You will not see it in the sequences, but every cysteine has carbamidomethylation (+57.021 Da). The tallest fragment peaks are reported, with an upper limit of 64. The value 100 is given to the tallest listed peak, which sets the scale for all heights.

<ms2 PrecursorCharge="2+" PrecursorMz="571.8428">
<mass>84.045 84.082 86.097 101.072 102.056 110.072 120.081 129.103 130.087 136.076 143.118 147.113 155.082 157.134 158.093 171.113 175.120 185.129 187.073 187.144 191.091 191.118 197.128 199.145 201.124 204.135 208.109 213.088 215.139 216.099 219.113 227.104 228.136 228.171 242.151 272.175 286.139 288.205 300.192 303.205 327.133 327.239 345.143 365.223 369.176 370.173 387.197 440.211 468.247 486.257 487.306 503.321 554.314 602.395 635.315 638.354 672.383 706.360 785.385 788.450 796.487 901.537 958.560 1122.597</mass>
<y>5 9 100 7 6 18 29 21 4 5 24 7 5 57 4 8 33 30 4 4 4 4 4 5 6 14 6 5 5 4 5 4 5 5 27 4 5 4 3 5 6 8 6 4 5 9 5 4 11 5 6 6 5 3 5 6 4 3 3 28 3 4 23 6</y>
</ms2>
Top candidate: ALGIGEVTVVKG
Chance of being right: 0.99
PTMs: none
Elemental formula: C51H91N13O16
Theoretical neutral mass: 1141.6707 Da
Precursor mass error: +0.3 ppm
Cleavages seen: 7 of 11
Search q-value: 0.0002
Protein: Peptidase M16 inactive domain protein (SRIMR7_10005, A0ABY3YWU7)
Position in protein: 452-463
Observed mass: 1141.671 Da
Annotated peaks:
y2 204.135
y3 303.205
y5 503.321
y6 602.395
y8 788.450
y9 901.537
y10 958.560
b2 185.129
b3 242.151
a2 157.134
int LG-CO 143.118
int LG 171.113
int GE 187.073
int VV 199.145
int VT 201.124
int GIG 228.136
int VK 228.171
int GEV 286.139
int VTV 300.192
int VVK 327.239
imm. E-H2O 84.045
imm. K-NH3 84.082
imm. L/I 86.097
imm. E 102.056

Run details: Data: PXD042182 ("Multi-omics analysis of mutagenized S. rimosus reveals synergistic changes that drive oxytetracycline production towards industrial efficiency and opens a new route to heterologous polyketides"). Origin (species): Streptomyces rimosus subsp. rimosus. The sample: material: cells. Proteins were digested with trypsin. The peptides were measured on Q Exactive HF. Peaks come from MaxQuant's processed lists, in which most multiply charged fragments are given as 1+.